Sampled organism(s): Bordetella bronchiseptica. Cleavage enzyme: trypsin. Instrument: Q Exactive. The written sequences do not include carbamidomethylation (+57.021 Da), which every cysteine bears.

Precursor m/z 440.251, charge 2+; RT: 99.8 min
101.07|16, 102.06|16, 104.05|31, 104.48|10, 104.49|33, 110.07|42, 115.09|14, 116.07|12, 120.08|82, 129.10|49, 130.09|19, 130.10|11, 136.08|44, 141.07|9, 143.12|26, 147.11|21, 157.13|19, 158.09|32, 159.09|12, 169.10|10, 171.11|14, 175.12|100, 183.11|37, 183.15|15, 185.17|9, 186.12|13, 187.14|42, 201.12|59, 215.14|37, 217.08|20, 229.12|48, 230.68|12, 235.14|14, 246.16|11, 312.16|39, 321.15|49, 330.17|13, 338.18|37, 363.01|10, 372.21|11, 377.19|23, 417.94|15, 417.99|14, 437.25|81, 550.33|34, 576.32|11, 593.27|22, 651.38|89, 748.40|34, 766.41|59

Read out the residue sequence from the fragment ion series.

With m/z 440.251 and charge 2+, the precursor has a neutral mass of 878.487 Da.

y series from the C-terminal end, starting value H2O + H+ (19.018):
y1 175.12: +156.10 = R
y2 338.18: +163.06 = Y
y3 437.25: +99.07 = V
y4 550.33: +113.08 = L/I
y5 651.38: +101.05 = T
y6 766.41: +115.03 = D
The last y ion falls 113.08 short of MH+, which corresponds to L/I

The b ladder begins at 1.007 (a proton) and is read from the N-terminus:
b2 229.12: +228.11 = a gap consistent with D + L/I, or E + V, or M + P
b3 330.17: +101.05 = T

The spectrum matches LDTLVYR, whose calculated mass is 878.486 Da. Note that the steps do not separate L from I.

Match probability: 99%
Annotated peaks: y1+ (175.12), y5+ (651.38), y3+ (437.25), a2+ (201.12), y6+ (766.41), y2-NH3+ (321.15), b2+ (229.12), imm(Y) (136.08), TL-CO internal (187.14), b3-H2O+ (312.16), y2+ (338.18), TL internal (215.14), y6-H2O+ (748.40), y4+ (550.33), y1-NH3+ (158.09), DT internal (217.08), b3+ (330.17)